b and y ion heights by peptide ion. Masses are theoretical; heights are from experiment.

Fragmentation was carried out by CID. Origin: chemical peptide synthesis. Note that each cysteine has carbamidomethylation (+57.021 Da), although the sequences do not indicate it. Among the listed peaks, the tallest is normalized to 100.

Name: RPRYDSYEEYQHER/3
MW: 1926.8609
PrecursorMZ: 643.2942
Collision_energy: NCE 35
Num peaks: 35
205.6348 2 b3++
221.1139 2 y3++
254.1611 7 b2
287.1664 5 b4++
304.1616 5 y2
344.6799 100 b5++
366.6748 4 y5++
388.1959 6 b6++
410.2623 2 b3
431.1961 3 y6++
441.2205 13 y3
469.7276 4 b7++
495.7174 3 y7++
534.2489 26 b8++
569.2791 18 y4
573.3256 3 b4
577.2491 4 y8++
598.7702 56 b9++
620.7651 12 y9++
680.3018 7 b10++
688.3525 7 b5
732.3423 29 y5
744.3311 19 b11++
759.8102 3 y11++
775.3846 2 b6
812.8606 27 b12++
837.8608 13 y12++
861.3849 23 y6
877.3819 44 b13++
886.3871 37 y13++
938.4479 1 b7
990.4276 9 y7
1067.4905 3 b8
1153.4908 4 y8
1240.5229 40 y9

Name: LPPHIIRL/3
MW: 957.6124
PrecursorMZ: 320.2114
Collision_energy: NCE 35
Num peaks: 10
211.1441 8 b2
223.1315 2 b4++
257.6892 4 y4++
279.6736 1 b5++
326.2187 4 y5++
374.7451 52 y6++
401.2871 2 y3
423.2714 100 y7++
445.2558 2 b4
514.3712 2 y4

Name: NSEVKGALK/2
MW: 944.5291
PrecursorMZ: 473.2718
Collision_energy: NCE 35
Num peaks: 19
147.1128 18 y1
202.0822 31 b2
260.1969 16 y2
279.6477 4 b5++
308.1585 8 b6++
331.2340 51 y3
343.6770 8 b7++
372.7343 16 y7++
388.2554 78 y4
400.2191 12 b8++
416.2504 100 y8++
430.1932 41 b4
516.3504 53 y5
558.2882 8 b5
615.4188 94 y6
686.3468 24 b7
744.4614 59 y7
799.4308 71 b8
831.4935 12 y8

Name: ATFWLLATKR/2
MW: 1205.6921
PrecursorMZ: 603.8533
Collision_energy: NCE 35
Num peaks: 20
175.1190 5 y1
303.2139 10 y2
320.1605 4 b3
351.2371 2 y6++
404.2616 24 y3
444.2767 29 y7++
475.2987 67 y4
506.2398 19 b4
516.7975 2 b9++
517.8109 100 y8++
568.3348 23 y9++
588.3828 99 y5
619.3239 12 b5
701.4669 78 y6
732.4079 9 b6
803.4450 5 b7
887.5461 50 y7
904.4927 3 b8
1032.5876 2 b9
1034.6145 13 y8

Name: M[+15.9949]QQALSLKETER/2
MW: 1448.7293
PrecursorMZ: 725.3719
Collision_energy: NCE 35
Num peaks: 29
276.1013 12 b2
304.1616 5 y2
388.2191 5 y6++
404.1598 17 b3
405.2092 33 y3
431.7351 7 y7++
458.7497 5 b8++
475.1969 19 b4
488.2771 5 y8++
523.2710 12 b9++
523.7957 21 y9++
534.2518 52 y4
573.7948 7 b10++
587.8250 24 y10++
588.2810 21 b5
638.3161 17 b11++
651.8542 55 y11++
662.3468 55 y5
675.3130 10 b6
775.4308 38 y6
788.3971 7 b7
862.4629 100 y7
916.4921 5 b8
975.5469 60 y8
1045.5347 17 b9
1046.5841 67 y9
1174.6426 38 y10
1275.6249 12 b11
1302.7012 5 y11

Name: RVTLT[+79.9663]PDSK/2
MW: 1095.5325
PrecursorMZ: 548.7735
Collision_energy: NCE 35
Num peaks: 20
234.1448 70 y2
256.1768 3 b2
326.1649 2 b5++
349.1718 1 y3
357.2245 12 b3
370.6649 1 y6++
374.6913 2 b6++
421.1888 4 y7++
432.2048 1 b7++
446.2245 100 y4
470.3085 18 b4
475.7208 2 b8++
627.2385 3 y5
651.3226 8 b5
740.3226 19 y6
748.3753 2 b6
841.3703 3 y7
863.4023 67 b7
940.4387 1 y8
950.4343 6 b8

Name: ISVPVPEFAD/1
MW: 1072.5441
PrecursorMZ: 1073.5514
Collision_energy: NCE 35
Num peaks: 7
352.1503 1 y3
578.2457 89 y5
722.4083 1 b7
774.3668 100 y7
869.4767 4 b8
873.4352 13 y8
940.5139 7 b9

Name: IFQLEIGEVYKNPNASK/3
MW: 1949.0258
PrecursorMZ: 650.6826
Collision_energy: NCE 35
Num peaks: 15
234.1448 1 y2
261.1598 7 b2
389.2183 7 b3
502.3024 3 b4
510.7773 1 y9++
575.2986 5 y10++
603.8093 14 y11++
630.3206 3 y6
631.3450 3 b5
660.3513 9 y12++
724.8726 28 y13++
744.4291 2 b6
781.4147 54 y14++
845.4440 100 y15++
918.9781 19 y16++

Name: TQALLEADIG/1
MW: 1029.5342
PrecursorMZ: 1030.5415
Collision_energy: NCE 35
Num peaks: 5
527.3188 3 b5
656.3614 6 b6
727.3985 7 b7
842.4254 34 b8
955.5095 100 b9

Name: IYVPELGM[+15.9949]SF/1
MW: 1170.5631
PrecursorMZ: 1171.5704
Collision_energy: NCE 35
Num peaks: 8
570.2592 8 y5
602.3184 2 b5
715.4025 10 b6
772.4240 3 b7
796.3546 100 y7
895.4230 27 y8
919.4594 15 b8
1006.4914 12 b9

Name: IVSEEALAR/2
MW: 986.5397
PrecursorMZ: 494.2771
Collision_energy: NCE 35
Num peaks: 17
175.1190 2 y1
213.1598 21 b2
246.1561 4 y2
300.1918 2 b3
359.2401 4 y3
388.2009 4 y7++
429.2344 2 b4
430.2773 6 y4
437.7351 2 y8++
558.2770 3 b5
559.3198 7 y5
629.3141 3 b6
688.3624 6 y6
742.3981 4 b7
775.3945 100 y7
813.4352 2 b8
874.4629 3 y8